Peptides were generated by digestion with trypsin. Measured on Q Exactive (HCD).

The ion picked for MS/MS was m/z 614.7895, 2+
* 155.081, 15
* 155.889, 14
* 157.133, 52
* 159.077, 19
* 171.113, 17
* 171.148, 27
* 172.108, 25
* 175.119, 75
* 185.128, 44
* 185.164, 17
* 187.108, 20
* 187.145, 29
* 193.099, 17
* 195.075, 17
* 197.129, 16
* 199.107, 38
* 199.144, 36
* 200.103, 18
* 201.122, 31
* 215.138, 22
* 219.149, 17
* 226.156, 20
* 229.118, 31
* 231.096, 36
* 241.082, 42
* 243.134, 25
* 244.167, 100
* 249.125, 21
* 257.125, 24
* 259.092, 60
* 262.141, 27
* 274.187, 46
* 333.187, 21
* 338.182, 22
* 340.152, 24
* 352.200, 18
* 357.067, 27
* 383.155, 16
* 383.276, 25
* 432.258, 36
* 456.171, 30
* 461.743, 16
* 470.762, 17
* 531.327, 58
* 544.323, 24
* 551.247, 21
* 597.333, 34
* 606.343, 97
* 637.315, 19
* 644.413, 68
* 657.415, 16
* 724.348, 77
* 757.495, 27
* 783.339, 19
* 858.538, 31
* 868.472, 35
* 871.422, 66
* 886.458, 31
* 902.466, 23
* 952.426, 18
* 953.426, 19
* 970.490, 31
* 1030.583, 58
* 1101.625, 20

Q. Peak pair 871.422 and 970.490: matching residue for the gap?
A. The distance between the peaks is 99.068, which fits the residue mass of valine (V), 99.068.

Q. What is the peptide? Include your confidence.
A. EEVFSEYTPK (firm)

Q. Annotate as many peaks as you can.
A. 244.17 (y2), 724.35 (y6), 871.42 (y7), 259.09 (b2), 241.08 (b2-H2O), 231.10 (a2), 970.49 (y8), 340.15 (b3-H2O), 226.16 (y2-H2O), 637.32 (y5)

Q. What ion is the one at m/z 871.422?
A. m/z 871.422 corresponds to y7, i.e. the last 7 residues (FSEYTPK), charge 1+.